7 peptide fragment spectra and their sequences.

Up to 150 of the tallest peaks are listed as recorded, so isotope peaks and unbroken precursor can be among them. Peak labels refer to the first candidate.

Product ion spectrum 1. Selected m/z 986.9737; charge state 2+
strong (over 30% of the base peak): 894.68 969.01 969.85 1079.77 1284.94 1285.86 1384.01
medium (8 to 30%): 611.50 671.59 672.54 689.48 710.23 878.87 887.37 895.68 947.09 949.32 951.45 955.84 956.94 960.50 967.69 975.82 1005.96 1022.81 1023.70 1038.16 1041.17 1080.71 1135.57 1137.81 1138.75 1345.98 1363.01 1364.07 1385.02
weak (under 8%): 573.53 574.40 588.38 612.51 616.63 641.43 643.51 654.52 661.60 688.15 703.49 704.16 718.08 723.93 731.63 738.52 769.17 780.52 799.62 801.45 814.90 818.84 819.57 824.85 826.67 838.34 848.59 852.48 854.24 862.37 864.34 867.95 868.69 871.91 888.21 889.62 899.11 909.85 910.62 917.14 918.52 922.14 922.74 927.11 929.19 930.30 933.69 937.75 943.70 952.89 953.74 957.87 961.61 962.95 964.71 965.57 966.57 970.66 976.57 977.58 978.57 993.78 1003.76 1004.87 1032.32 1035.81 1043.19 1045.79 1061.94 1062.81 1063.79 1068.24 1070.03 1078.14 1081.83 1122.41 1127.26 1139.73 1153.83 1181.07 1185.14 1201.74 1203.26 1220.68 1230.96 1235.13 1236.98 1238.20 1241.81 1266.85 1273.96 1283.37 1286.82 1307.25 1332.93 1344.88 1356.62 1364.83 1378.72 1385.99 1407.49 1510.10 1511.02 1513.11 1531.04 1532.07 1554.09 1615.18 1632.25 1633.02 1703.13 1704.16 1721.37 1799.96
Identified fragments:
m/z 611.50: y5
m/z 894.68: y8 +PSV
m/z 1022.81: y9 +Q
m/z 1137.81: y10 +D
m/z 1284.94: y11 +F
m/z 1384.01: y12 +V
m/z 1531.04: y13 +F
m/z 1703.13: y15 +AT
m/z 689.48: b7
m/z 951.45: b9 +FD
m/z 1079.77: b10 +Q
m/z 1363.01: b13 +PSV
m/z 1510.10: b14 +F
m/z 1266.85: y11-H2O
m/z 573.53: b6-NH3
m/z 671.59: b7-H2O
m/z 819.57: b8-NH3
m/z 933.69: b9-H2O
m/z 1344.88: b13-H2O
m/z 1345.98: b13-NH3
m/z 661.60: a7
m/z 612.51: y5 iso1
m/z 895.68: y8 iso1
m/z 1023.70: y9 iso1
m/z 1080.71: b10 iso1
m/z 1285.86: y11 iso1
m/z 1385.02: y12 iso1
m/z 1704.16: y15 iso1
Peptide call: NGVATFVFDQPSVFDSSR (prob. 0.99)

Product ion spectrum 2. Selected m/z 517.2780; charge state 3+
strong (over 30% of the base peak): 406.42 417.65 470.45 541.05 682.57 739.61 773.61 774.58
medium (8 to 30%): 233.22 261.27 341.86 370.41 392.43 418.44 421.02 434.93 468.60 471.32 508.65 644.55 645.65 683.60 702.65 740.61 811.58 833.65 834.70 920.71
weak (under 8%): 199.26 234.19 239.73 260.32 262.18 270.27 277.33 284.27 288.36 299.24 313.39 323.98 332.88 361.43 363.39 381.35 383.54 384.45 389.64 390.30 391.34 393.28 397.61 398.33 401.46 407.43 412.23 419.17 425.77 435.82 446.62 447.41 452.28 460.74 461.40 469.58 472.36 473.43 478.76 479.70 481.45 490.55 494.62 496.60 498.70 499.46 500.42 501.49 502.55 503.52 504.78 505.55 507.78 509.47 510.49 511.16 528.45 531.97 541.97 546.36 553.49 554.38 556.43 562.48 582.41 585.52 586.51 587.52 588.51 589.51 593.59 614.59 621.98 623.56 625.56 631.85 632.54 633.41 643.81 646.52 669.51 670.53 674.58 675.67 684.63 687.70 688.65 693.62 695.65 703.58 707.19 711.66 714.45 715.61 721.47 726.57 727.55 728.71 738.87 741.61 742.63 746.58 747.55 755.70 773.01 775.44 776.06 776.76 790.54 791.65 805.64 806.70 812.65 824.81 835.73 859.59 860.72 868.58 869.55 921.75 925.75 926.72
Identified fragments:
m/z 260.32: y2 +LK
m/z 470.45: y4 +PL
m/z 682.57: y6 +PD
m/z 341.86: y6++
m/z 739.61: y7 +G
m/z 370.41: y7++
m/z 925.75: y8 +W
m/z 707.19: y12++
m/z 528.45: b4
m/z 811.58: b6 +PW
m/z 406.42: b6++
m/z 868.58: b7 +G
m/z 434.93: b7++
m/z 541.05: b9++ +PD
m/z 702.65: b12++ +PLL
m/z 471.32: y4 iso1
m/z 683.60: y6 iso1
m/z 740.61: y7 iso1
m/z 812.65: b6 iso1
m/z 869.55: b7 iso1
m/z 926.72: y8 iso1
Peptide call: HKDFPWGPDPLLK (prob. 0.99)

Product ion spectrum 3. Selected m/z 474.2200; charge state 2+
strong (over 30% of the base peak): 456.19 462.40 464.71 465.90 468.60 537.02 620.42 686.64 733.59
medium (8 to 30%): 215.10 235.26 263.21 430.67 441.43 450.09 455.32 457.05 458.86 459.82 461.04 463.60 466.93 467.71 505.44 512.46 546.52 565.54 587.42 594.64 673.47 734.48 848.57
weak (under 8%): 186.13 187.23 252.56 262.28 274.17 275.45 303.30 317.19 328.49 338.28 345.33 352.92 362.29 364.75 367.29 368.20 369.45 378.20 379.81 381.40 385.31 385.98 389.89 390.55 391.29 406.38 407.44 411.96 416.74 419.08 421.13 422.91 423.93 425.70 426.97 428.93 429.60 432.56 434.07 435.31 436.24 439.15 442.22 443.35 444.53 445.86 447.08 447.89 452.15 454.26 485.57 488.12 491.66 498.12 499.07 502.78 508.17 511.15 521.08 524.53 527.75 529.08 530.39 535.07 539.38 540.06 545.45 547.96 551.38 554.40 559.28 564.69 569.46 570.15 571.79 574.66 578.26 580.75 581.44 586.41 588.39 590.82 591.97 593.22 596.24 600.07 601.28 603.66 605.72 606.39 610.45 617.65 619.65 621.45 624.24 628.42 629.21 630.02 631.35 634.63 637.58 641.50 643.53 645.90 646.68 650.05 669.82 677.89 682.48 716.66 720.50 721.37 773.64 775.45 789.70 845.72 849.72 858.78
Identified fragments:
m/z 505.44: y4
m/z 620.42: y5 +D
m/z 733.59: y6 +I
m/z 848.57: y7 +D
m/z 673.47: b6
m/z 621.45: y5 iso1
m/z 734.48: y6 iso1
m/z 849.72: y7 iso1
Peptide call: VDIDDDQK (prob. 0.95)

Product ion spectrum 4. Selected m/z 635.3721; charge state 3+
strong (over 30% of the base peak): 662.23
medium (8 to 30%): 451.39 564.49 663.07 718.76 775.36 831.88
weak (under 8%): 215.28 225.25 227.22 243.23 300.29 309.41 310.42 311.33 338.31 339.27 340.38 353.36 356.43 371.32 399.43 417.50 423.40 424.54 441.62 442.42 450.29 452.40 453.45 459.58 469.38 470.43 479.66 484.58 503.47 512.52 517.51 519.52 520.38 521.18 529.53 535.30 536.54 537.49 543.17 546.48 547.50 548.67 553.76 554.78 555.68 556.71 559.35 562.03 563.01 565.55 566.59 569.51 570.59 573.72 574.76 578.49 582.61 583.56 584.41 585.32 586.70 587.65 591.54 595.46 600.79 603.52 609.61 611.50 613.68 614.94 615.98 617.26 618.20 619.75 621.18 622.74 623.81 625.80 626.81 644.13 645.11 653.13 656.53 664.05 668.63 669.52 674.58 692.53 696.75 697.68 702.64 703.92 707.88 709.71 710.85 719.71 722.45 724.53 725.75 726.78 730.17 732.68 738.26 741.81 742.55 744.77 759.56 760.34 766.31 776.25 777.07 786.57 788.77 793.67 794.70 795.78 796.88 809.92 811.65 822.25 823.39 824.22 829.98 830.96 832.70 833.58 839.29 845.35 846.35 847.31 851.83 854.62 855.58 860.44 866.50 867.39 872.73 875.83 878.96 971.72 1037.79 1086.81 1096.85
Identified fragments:
m/z 662.23: y14++
m/z 718.76: y15++ +I
m/z 775.36: y16++ +L
m/z 831.88: y17++ +I
m/z 554.78: y17+++
m/z 469.38: b4
m/z 582.61: b5 +I
m/z 451.39: b4-H2O
m/z 564.49: b5-H2O
m/z 452.40: b4-H2O iso1
m/z 470.43: b4 iso1
m/z 565.55: b5-H2O iso1
m/z 583.56: b5 iso1
Peptide call: ELILIPSTGGGAVSHLIAR (prob. 0.90)

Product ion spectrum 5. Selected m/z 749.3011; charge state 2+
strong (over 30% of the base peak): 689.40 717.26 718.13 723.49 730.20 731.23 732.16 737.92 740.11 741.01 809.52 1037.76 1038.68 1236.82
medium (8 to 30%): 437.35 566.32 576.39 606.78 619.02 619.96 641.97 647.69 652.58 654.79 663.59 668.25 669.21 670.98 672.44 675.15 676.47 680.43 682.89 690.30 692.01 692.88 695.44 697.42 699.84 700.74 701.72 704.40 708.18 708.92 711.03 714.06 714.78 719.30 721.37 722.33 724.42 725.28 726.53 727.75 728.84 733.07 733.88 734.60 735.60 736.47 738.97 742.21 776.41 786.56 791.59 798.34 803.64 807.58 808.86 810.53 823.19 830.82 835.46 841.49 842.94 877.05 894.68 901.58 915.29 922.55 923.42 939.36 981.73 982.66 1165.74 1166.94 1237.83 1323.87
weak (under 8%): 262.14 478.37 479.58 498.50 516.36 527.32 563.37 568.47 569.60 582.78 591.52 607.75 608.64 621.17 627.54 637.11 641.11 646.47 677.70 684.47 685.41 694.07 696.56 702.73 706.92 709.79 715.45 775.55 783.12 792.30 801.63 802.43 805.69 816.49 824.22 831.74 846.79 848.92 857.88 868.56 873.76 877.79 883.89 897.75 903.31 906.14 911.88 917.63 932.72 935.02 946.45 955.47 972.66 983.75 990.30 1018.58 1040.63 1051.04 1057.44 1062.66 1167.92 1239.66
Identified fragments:
m/z 437.35: y3 +M[Oxidation]DR
m/z 566.32: y4 +E
m/z 695.44: y5 +E
m/z 809.52: y6 +N
m/z 922.55: y7 +I
m/z 1037.76: y8 +D
m/z 1165.74: y9 +Q
m/z 1236.82: y10 +A
m/z 619.02: y10++
m/z 262.14: b2 +NM[Oxidation]
m/z 576.39: b5 +AQD
m/z 689.40: b6 +I
m/z 803.64: b7 +N
m/z 932.72: b8 +E
m/z 1323.87: b11 +EM[Oxidation]D
m/z 672.44: b6-NH3
m/z 786.56: b7-NH3
m/z 740.11: precursor-H2O++
m/z 690.30: b6 iso1
m/z 696.56: y5 iso1
m/z 810.53: y6 iso1
m/z 1038.68: y8 iso1
m/z 1237.83: y10 iso1
Peptide call: NM[Oxidation]AQDINEEM[Oxidation]DR (prob. 0.99)

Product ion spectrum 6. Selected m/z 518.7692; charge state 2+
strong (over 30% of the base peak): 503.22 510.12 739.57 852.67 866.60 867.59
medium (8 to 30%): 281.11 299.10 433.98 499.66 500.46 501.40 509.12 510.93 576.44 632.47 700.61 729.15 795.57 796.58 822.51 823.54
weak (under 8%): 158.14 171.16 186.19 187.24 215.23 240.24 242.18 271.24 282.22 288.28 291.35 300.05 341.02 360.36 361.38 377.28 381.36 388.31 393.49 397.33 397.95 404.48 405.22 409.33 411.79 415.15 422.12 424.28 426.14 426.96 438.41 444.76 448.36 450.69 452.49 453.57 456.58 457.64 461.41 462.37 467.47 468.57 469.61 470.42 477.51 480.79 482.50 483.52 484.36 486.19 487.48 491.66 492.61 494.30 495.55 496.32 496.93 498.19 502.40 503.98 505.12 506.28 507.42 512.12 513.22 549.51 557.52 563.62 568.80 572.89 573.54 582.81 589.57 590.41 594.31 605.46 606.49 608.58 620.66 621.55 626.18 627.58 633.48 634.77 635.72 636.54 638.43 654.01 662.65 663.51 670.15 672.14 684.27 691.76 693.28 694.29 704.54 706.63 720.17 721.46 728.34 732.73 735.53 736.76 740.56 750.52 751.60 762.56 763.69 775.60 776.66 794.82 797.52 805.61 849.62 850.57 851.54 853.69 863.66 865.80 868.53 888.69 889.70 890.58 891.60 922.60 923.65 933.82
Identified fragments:
m/z 632.47: y5
m/z 795.57: y6 +Y
m/z 866.60: y7 +A
m/z 433.98: y7++
m/z 171.16: b2 +AV
m/z 242.18: b3 +A
m/z 405.22: b4 +Y
m/z 762.56: b7 +DEL
m/z 890.58: b8 +Q
m/z 500.46: y4-NH3
m/z 510.12: precursor-H2O++
m/z 633.48: y5 iso1
m/z 763.69: b7 iso1
m/z 796.58: y6 iso1
m/z 867.59: y7 iso1
Peptide call: AVAYDELQK (prob. 0.90)

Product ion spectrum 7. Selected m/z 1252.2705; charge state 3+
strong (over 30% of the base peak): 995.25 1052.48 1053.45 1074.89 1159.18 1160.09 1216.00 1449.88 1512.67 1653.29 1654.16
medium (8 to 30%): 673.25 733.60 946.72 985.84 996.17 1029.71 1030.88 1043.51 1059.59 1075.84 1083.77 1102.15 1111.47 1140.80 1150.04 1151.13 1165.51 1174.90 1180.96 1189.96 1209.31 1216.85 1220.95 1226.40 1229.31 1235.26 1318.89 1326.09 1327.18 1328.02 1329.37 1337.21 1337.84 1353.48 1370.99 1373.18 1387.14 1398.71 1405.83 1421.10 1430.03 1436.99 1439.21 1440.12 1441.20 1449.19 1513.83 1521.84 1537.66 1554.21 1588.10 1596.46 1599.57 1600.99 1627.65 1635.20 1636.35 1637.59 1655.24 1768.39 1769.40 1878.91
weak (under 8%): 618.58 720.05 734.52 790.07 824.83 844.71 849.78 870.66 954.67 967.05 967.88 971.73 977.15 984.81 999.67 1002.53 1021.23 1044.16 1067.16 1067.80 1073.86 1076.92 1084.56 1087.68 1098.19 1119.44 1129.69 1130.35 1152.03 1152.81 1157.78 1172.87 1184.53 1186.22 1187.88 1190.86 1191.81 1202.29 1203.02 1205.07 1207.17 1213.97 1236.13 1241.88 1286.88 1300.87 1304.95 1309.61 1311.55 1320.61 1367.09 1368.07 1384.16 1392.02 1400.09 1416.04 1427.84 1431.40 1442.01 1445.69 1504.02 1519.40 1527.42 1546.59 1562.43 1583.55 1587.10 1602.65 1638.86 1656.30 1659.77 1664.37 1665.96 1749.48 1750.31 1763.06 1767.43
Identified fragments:
m/z 618.58: y5
m/z 733.60: y6 +D
m/z 1074.89: y10
m/z 1189.96: y11 +D
m/z 1318.89: y12 +E
m/z 1763.06: y16
m/z 995.25: y18++ +PE
m/z 1159.18: y21++ +DVN
m/z 1216.00: y22++ +L
m/z 1627.65: y30++
m/z 984.81: b9
m/z 1083.77: b10 +V
m/z 1326.09: b12 +EI
m/z 1439.21: b13 +L
m/z 1554.21: b14 +D
m/z 1653.29: b15 +V
m/z 1300.87: y12-H2O
m/z 1430.03: y13-H2O
m/z 1421.10: b13-H2O
m/z 1635.20: b15-H2O
m/z 946.72: y8 or y17++
m/z 734.52: y6 iso1
m/z 1075.84: y10 iso1
m/z 1190.86: y11 iso1
m/z 1327.18: b12 iso1
m/z 1636.35: b15-H2O iso1
m/z 1654.16: b15 iso1
Peptide call: QLPYLVGNVVEILDVNPEDEAEEDGANVDLDSQR (prob. 0.90)

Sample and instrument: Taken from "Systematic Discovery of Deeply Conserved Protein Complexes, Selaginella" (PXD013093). Sample source (organism): Selaginella moellendorffii. The proteins had been digested by trypsin. Measurements were performed with Orbitrap Fusion Lumos as the instrument. Fragment tolerance: 0.5 m/z.